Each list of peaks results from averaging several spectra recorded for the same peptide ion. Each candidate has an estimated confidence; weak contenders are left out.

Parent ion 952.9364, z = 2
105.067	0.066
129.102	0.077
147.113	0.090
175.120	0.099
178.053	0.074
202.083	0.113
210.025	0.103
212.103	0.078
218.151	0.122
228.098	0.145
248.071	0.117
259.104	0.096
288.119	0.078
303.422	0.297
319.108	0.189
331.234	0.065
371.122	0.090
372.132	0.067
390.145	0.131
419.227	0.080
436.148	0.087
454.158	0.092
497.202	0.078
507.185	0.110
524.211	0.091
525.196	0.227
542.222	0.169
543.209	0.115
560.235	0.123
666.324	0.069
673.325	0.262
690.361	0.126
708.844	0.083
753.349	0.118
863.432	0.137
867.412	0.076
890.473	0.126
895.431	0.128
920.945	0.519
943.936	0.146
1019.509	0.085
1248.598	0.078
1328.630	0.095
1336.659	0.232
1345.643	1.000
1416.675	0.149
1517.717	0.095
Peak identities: y1 (147.11); y2 (218.15); y3 (331.23); y6 (690.36); y8 (890.47); y9 (1019.51); y11 (1248.60); y12 (1345.64); y12(2+) (673.33); y13 (1416.68); y13(2+) (708.84); y14 (1517.72); b2 (202.08); b3 (259.10); b6 (560.24); y1-H2O (129.10); y12-NH3 (1328.63); b4-NH3 (371.12); b6-H2O (542.22); b6-NH3 (543.21); precursor-H2O(2+) (943.94); PN internal (212.10); GET internal (288.12)
Peptide call: SNGETAPNDESINNMLAK
Confidence: high
Modified residues: none; Theoretical neutral mass: 1903.8582 Da; Residues the ladder does not order: S1-N2, N8-D9, S11-I12, N13-M15

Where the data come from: Organism: Escherichia coli. Fragmentation used: HCD.